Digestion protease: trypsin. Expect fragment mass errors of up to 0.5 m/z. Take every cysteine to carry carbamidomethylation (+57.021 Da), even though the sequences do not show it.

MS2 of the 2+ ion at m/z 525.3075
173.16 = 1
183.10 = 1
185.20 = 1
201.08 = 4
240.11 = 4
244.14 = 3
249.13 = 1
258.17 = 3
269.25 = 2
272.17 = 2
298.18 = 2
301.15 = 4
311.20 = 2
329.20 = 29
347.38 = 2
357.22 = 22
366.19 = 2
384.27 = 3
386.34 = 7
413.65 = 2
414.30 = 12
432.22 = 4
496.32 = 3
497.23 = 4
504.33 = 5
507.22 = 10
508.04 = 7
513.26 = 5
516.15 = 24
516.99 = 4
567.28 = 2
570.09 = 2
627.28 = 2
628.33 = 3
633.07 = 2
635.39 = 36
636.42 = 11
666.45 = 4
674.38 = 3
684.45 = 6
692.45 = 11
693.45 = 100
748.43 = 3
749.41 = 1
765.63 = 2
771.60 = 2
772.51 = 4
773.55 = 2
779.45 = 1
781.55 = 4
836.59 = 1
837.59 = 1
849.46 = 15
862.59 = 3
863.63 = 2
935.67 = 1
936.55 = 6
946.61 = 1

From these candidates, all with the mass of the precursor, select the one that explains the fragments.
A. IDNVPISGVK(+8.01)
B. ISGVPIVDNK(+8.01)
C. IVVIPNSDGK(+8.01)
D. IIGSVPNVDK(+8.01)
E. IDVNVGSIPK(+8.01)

B, namely ISGVPIVDNK(+8.01). Number of matched b and y ions: 2 for A, 13 for B, 4 for C, 2 for D and 1 for E.

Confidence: very strong
Fragment matches:
a2 173.16
b2 201.08
b3-H2O 240.11
b3 258.17
y2 269.25
a4 329.20
y6(2+) 347.38
b4 357.22
y3-H2O 366.19
y3 384.27
prec-H2O(2+) 516.15
b7 666.45
y6 693.45
b8 781.55
y8 849.46
y9 936.55